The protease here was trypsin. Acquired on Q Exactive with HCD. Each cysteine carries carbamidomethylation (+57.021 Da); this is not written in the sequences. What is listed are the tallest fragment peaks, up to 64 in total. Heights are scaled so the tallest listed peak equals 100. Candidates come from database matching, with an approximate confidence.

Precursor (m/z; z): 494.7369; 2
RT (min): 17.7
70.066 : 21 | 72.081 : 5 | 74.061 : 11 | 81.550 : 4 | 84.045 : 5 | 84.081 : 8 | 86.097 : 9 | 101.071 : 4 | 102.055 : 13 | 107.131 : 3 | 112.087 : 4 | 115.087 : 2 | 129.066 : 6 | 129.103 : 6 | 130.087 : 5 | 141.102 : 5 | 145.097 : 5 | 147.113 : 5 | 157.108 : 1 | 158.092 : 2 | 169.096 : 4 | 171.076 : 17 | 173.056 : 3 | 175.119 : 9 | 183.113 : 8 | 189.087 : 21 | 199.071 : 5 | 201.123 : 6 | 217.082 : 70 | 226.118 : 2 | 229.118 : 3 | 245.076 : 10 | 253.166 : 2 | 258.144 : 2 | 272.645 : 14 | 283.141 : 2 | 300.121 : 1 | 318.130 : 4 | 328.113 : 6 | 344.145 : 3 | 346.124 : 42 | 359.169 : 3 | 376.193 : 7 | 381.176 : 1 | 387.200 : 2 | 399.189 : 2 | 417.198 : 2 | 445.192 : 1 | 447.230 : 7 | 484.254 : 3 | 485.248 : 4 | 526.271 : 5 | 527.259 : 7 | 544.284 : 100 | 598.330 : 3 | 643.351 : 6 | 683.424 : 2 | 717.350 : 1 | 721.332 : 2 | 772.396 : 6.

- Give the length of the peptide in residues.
  10 residues.

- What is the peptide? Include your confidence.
  TDEVPAGGSR (99%)

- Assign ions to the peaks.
  imm. P = 70.066, imm. V = 72.081, a1 = 74.061, imm. E-H2O = 84.045, AG-CO internal = 101.071, imm. E = 102.055, imm. R-NH3 = 112.087, AG internal = 129.066, PA-CO internal = 141.102, y1-H2O = 157.108, y1-NH3 = 158.092, PA internal = 169.096, y1 = 175.119, a2 = 189.087, b2-H2O = 199.071, EV-CO internal = 201.123, b2 = 217.082, PAG internal = 226.118, EV internal = 229.118, DE internal = 245.076, y6^2 = 272.645, PAGG internal = 283.141, a3 = 318.130, b3-H2O = 328.113, DEV internal = 344.145, b3 = 346.124, y4-NH3 = 359.169, y4 = 376.193, a4 = 417.198, b4 = 445.192, y5 = 447.230, y6-H2O = 526.271, y6-NH3 = 527.259, y6 = 544.284, y7 = 643.351, y8 = 772.396

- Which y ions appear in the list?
  y1, y4, y5, y6, y7 and y8.

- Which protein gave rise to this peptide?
  Probable ATP-dependent RNA helicase DDX41 (DDX41, Q9UJV9), residues 13 to 22.

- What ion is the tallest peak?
  The ion at m/z 544.284 is y6, corresponding to the last 6 residues (PAGGSR), charge 1+.